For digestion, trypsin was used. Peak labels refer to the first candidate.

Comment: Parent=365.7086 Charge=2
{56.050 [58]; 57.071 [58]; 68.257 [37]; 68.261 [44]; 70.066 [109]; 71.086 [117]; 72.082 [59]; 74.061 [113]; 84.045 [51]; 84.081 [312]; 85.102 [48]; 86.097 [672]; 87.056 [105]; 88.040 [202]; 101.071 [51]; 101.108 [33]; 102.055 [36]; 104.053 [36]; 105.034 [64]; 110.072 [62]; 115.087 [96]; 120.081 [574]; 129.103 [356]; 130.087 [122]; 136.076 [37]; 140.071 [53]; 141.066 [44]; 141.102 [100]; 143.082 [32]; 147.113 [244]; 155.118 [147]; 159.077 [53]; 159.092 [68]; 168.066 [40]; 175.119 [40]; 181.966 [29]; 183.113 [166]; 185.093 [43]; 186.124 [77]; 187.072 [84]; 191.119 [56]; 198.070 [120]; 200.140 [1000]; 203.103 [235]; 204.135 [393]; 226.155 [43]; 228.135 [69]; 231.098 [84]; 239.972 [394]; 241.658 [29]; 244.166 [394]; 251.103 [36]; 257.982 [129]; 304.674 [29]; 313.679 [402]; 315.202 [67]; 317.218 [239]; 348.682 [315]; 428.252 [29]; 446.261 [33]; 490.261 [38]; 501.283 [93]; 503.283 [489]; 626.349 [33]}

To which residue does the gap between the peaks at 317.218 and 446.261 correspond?
It works out to 129.043, which fits glutamate (E) (residue mass 129.043).

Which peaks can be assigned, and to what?
  200.140 a2
  86.097 immonium L/I
  503.283 y5
  204.135 y2
  129.103 y1-18
  84.081 immonium K-17
  147.113 y1
  317.218 y3
  130.087 y1-17
  87.056 a1
  186.124 y2-18
  228.135 b2
  84.045 immonium E-18
  102.055 immonium E
  446.261 y4
  101.108 immonium K
  428.252 y4-18

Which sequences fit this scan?
NIGELGK
Probability: 99%

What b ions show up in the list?
b2.

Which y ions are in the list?
y1, y2, y3, y4 and y5.

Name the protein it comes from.
Uncharacterized protein SAV1226 (SAV1226, Q99UP2), residues 63 to 69.

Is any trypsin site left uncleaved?
Missed cleavages: none.